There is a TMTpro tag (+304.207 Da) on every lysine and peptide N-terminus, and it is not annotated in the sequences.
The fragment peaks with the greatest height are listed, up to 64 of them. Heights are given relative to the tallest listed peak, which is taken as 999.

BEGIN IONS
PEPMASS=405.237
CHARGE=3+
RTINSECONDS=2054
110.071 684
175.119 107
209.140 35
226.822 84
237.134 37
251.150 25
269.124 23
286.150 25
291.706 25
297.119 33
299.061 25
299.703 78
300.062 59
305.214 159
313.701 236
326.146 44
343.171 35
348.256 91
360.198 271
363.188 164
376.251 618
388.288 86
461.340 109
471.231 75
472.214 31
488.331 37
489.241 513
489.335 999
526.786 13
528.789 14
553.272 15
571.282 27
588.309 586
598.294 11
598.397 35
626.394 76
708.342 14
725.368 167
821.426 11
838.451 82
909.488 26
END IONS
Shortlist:
1. ALHVEGQR (confident)
Modified residues: only the fixed ones | Chemical formula: C46[13C]7H89N15[15N]2O15 | Matched intensity: 90% | From protein: Pyridoxal phosphate homeostasis protein (Bd0466, Q6MQK0) | Position in protein: 29-36 | Species: Bdellovibrio bacteriovorus | Precursor neutral mass: 1212.689 Da
Ion assignments: 175.119 -> y1, 360.198 -> y3, 489.241 -> y4, 588.309 -> y5, 725.368 -> y6, 363.188 -> y6^2+, 838.451 -> y7, 376.251 -> b1, 489.335 -> b2, 626.394 -> b3, 313.701 -> b3^2+, 286.150 -> y2-17, 343.171 -> y3-17, 471.231 -> y4-18, 472.214 -> y4-17, 571.282 -> y5-17, 708.342 -> y6-17, 821.426 -> y7-17, 348.256 -> a1, 461.340 -> a2, 598.397 -> a3, 209.140 -> int. HV-28, 237.134 -> int. HV, 251.150 -> int. LH, 110.071 -> immonium H, 305.214 -> tag ion

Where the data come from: Sampled organism(s): Bdellovibrio bacteriovorus HD100. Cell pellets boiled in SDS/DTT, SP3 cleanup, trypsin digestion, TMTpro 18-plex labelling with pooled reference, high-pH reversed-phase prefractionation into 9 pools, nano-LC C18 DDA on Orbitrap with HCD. Sample details: strain: HD100 and K-12 MG1655; material: cell pellet; genotype: wild type; medium: Ca/HEPES buffer. For digestion, trypsin was used. Note that the instrument was Orbitrap Fusion Lumos.